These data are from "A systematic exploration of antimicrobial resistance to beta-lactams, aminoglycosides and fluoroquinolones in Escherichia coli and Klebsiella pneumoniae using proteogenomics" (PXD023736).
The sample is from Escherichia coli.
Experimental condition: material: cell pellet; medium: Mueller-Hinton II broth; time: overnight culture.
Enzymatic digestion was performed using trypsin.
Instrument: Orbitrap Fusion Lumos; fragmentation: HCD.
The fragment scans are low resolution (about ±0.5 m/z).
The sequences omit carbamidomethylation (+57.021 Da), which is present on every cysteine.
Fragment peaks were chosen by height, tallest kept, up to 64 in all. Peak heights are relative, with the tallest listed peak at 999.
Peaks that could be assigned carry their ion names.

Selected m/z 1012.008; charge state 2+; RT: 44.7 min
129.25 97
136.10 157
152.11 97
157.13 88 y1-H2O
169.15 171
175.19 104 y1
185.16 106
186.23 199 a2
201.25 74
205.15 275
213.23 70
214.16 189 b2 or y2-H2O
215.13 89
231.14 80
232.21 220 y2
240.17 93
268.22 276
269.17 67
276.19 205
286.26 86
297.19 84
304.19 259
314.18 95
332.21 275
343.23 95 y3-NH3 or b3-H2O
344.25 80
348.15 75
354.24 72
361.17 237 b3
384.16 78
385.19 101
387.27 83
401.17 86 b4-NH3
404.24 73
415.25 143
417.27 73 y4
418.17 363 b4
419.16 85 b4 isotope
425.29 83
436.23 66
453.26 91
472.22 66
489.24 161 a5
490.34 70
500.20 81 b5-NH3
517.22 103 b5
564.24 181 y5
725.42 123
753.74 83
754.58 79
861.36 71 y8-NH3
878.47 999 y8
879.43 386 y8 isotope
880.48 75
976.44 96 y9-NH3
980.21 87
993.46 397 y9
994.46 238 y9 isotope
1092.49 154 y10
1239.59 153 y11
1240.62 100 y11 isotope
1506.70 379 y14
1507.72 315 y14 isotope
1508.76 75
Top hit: NVM(ox)GVPAVFVN(deam)GKEFGQGR
Est. probability: 95%
Calculated mass: 2021.9993 Da
Matched intensity: 57%
Bond coverage: 11 of 18
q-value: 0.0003
Protein: Alkyl hydroperoxide reductase subunit F (ahpF, P35340)
Protein positions: 167-185
Protein's organism: Escherichia coli
Measured neutral mass: 2022.001 Da
Residues whose order the peaks leave open: N1-M3, P6-V8, G12-E14, G16-Q17